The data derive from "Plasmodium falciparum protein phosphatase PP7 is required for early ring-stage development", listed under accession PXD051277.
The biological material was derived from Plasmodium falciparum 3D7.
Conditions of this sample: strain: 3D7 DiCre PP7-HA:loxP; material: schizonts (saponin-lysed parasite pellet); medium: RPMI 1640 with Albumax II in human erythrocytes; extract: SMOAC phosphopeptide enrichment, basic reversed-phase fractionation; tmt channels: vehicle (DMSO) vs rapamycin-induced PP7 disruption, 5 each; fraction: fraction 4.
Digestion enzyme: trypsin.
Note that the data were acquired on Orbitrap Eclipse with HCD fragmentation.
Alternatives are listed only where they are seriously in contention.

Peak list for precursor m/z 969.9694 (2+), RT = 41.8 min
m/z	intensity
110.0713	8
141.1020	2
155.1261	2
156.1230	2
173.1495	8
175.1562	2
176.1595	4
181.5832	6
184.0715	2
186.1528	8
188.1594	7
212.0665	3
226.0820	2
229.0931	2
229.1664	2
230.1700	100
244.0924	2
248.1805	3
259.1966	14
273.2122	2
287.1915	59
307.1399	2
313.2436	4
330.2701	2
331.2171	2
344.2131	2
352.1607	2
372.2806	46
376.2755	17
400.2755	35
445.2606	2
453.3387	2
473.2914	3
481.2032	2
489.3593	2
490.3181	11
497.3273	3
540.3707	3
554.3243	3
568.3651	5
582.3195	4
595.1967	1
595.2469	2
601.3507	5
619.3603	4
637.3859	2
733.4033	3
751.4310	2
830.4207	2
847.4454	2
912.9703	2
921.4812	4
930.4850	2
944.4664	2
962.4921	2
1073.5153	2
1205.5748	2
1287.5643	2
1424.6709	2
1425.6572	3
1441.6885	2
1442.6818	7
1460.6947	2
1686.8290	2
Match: (+229.16)-GLPAS(+79.97)NENNNENK(+229.16), near certain
Modifications: a TMT 6/10/11-plex tag on the N-terminus, phosphorylation on S5 and a TMT 6/10/11-plex tag on K13
Elemental formula: C71[13C]8H130N21[15N]2O31P
Precursor error: -0.4 ppm
Bonds covered: 9 of 12
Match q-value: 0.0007
Organism: Plasmodium falciparum
Order taken from the database: S5-N8
Identified fragments:
ion	m/z
internal-NE-H2O	226.0820
internal-NN	229.0931
cleaved tag	230.1700
internal-NE	244.0924
a1	259.1966
b1	287.1915
a2	372.2806
y1	376.2755
b2	400.2755
y2-NH3	473.2914
y2	490.3181
b3	497.3273
a4	540.3707
b4	568.3651
y3-H2O	601.3507
y3	619.3603
b5-H3PO4	637.3859
y4	733.4033
b6-H3PO4	751.4310
y5-NH3	830.4207
y5	847.4454
y6-NH3	944.4664
y11-H3PO4	1441.6885